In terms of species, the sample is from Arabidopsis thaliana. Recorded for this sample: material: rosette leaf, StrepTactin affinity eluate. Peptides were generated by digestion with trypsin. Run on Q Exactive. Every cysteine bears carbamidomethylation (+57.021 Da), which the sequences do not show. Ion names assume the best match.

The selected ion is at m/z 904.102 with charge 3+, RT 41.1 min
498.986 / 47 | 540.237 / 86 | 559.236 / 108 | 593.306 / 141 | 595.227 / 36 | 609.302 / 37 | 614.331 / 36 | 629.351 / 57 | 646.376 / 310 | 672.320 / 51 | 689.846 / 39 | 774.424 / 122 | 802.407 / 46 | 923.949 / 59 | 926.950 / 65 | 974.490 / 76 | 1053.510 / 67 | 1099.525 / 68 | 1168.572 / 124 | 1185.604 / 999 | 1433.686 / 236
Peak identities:
b(6)	559.236
y(10)++	593.306
y(5)	646.376
b(7)	672.320
y(6)	774.424
y(10)-NH3	1168.572
y(10)	1185.604
y(12)	1433.686
Plausible peptides:
* SAAEEALQSFSGVTM(ox)PNAEQPFRLN (confidence 0.90)
Modifications: oxidation on M15; Elemental formula: C116H180N32O41S; Monoisotopic mass: 2709.2704 Da; Share of listed intensity explained: 74%; Backbone bonds with an ion: 6 of 24; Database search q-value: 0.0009